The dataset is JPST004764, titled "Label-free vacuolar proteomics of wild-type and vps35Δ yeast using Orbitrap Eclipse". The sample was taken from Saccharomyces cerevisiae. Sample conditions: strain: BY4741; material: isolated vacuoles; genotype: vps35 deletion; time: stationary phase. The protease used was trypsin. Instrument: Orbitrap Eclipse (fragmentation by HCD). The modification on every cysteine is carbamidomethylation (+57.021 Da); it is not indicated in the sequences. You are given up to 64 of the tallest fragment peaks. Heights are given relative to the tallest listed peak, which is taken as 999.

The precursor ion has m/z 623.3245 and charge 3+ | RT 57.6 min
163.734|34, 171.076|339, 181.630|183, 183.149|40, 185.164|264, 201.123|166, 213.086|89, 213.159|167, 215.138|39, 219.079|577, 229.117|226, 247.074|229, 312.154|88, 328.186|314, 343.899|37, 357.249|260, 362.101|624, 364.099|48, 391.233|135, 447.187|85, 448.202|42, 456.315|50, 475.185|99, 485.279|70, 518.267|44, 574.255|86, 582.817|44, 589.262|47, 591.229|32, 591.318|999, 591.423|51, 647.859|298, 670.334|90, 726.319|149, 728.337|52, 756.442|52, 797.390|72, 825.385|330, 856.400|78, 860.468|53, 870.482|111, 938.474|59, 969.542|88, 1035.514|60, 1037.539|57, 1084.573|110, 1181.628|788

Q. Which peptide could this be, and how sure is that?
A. DMDIVIPDVNYHVPIK (99%)

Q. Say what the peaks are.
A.
mz,ion
357.249,y3+
456.315,y4+
756.442,y6+
870.482,y7+
969.542,y8+
485.279,y8++
1084.573,y9+
1181.628,y10+
591.318,y10++
647.859,y11++
247.074,b2+
362.101,b3+
475.185,b4+
574.255,b5+
219.079,a2+
447.187,a4+
185.164,int IV-CO
201.123,int DI-CO
213.086,int PD
213.159,int IV
229.117,int DI
312.154,int PDV
328.186,int DIV
589.262,int PDVNY
726.319,int PDVNYH

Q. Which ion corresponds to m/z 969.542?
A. The peak at m/z 969.542 is y8+: the last 8 residues (VNYHVPIK), charge 1+.

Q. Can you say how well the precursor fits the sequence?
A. The theoretical m/z is 623.3256, which gives an error of -1.8 ppm.

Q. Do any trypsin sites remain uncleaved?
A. None were missed.

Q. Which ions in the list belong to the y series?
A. y3, y4, y6, y7, y8, y9, y10 and y11.